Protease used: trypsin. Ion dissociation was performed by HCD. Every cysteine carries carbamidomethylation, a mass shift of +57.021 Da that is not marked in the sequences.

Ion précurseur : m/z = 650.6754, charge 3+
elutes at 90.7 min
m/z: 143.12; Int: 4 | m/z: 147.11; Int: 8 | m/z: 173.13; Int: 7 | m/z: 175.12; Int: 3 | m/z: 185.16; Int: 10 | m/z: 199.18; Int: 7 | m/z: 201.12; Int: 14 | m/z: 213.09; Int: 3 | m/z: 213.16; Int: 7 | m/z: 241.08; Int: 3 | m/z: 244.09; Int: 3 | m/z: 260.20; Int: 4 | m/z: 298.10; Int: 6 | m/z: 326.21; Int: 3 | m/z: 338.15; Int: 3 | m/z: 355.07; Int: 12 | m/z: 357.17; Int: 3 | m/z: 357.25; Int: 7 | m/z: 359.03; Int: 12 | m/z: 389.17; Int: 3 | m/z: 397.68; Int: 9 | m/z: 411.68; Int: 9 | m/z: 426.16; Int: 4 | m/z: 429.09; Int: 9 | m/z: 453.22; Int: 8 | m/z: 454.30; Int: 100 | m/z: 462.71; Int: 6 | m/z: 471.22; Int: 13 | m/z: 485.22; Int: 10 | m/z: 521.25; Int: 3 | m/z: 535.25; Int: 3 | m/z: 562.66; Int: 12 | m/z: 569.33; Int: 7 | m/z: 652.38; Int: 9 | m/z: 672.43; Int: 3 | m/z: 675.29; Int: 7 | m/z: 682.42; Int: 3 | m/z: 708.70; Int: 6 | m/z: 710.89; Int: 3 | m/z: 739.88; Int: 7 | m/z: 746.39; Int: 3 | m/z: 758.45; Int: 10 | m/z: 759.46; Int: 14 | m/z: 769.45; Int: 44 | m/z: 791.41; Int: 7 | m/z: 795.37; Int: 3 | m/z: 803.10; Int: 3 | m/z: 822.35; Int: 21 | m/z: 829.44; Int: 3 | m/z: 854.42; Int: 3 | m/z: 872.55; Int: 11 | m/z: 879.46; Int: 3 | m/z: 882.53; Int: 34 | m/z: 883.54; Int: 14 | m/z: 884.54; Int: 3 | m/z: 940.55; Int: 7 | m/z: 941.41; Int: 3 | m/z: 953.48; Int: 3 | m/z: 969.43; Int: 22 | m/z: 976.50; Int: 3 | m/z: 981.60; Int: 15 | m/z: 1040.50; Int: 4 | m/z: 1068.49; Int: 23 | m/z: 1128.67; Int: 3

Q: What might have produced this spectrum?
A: DQRQM[Oxidation]FFVISLDPPIK
Confidence: 99%

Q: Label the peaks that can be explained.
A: y1 at 147.11 | internal IS-28 at 173.13 | internal VI-28 at 185.16 | internal IS at 201.12 | internal DP at 213.09 | internal VI at 213.16 | b2 at 244.09 | y2 at 260.20 | b5(2+) at 338.15 | y3 at 357.25 | b6(2+) at 411.68 | y4 at 454.30 | b7(2+) at 485.22 | y5 at 569.33 | b5 at 675.29 | y6 at 682.42 | y7 at 769.45 | b6 at 822.35 | y8 at 882.53 | b7 at 969.43 | y9 at 981.60 | a8 at 1040.50 | b8 at 1068.49 | y10 at 1128.67

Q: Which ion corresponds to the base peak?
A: The identity of the m/z 454.30 peak is y4: the last 4 residues (PPIK), charge 1+.

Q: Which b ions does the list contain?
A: b2, b5, b6, b7 and b8.